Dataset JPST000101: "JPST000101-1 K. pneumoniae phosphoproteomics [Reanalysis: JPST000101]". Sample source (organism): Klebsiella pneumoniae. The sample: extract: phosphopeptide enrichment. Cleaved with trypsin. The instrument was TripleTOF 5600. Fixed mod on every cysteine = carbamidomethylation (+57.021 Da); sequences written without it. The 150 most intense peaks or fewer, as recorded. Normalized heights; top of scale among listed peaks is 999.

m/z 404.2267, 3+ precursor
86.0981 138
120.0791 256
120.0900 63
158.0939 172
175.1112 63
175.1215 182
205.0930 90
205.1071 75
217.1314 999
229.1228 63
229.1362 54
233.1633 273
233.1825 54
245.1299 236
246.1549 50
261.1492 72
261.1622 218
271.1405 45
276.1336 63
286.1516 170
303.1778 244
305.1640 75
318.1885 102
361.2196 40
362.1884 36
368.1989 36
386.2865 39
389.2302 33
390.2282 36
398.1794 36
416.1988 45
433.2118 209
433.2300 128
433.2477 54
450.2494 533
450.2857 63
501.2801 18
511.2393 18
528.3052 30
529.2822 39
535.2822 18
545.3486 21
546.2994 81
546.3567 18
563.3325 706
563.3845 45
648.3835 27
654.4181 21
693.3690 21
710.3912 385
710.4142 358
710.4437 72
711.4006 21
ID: KM[Oxidation]KPFIFGAR (prob. 90%)
Mods: oxidation on M2; Chemical formula: C57H91N15O12S; Monoisotopic mass: 1209.6692 Da; Precursor mass error: -9.0 ppm; Intensity explained: 65%; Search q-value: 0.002; Neutral mass: 1209.658 Da
Ions assigned: 175.1215 -> y1 +R | 246.1549 -> y2 +A | 303.1778 -> y3 +G | 450.2494 -> y4 +F | 563.3325 -> y5 +I | 710.3912 -> y6 +F | 276.1336 -> b2 +KM[Oxidation] | 501.2801 -> b4 +KP | 158.0939 -> y1-NH3 | 286.1516 -> y3-NH3 | 433.2118 -> y4-NH3 | 546.2994 -> y5-NH3 | 693.3690 -> y6-NH3 | 217.1314 -> int. PF-CO | 245.1299 -> int. PF | 86.0981 -> immonium L/I | 120.0791 -> immonium F | 711.4006 -> y6 iso1